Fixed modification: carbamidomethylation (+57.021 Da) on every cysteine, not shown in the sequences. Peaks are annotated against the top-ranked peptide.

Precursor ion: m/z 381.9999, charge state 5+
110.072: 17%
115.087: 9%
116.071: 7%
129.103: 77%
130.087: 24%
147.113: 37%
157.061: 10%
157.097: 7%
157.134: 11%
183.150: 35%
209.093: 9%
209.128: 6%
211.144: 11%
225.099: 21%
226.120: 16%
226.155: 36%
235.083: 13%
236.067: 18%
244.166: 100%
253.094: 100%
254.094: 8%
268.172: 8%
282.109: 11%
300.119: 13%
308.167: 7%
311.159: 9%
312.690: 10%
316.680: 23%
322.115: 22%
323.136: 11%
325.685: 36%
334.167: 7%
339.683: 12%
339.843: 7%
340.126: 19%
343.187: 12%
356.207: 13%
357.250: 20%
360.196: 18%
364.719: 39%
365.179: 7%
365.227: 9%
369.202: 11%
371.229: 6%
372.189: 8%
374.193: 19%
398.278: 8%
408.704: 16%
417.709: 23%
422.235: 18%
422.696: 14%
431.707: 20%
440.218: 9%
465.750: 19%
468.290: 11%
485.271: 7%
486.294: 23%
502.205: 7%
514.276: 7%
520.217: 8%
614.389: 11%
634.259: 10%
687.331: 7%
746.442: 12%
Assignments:
y1+: 147.113
y2+: 244.166
y3+: 357.250
y4+: 486.294
y5+: 614.389
y6++: 364.719
y7++: 422.235
y8++: 465.750
y9++: 514.276
y9+++: 343.187
b2+: 253.094
b3+: 340.126
b6++: 339.683
b8++: 440.218
y1-H2O+: 129.103
y1-NH3+: 130.087
y2-H2O+: 226.155
y6-NH3++: 356.207
b2-H2O+: 235.083
b3-H2O+: 322.115
b7-H2O++: 374.193
b8-NH3++: 431.707
a2+: 225.099
int PI-CO: 183.150
int PI: 211.144
int PSD-H2O: 282.109
int PSD: 300.119
int KEL: 371.229
int NKE: 372.189
int NKEL: 485.271
immonium H: 110.072
Candidate: DHSKPISNPSDNKELPK
Assignment confidence: 0.99
Could also be: n/a
Modifications: none
Chemical formula: C81H132N24O29
Precursor error: +2.0 ppm
Share of listed intensity explained: 67%
Bond coverage: 12 of 16
Protein: Trans-Golgi network integral membrane protein 2 (TGOLN2, O43493)
Protein positions: 261-277
Order not shown by the fragments: D1-H2, K4-I6, S7-N8

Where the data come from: The sample material stems from Homo sapiens. The protein sample was treated with trypsin for digestion. Acquired with HCD fragmentation.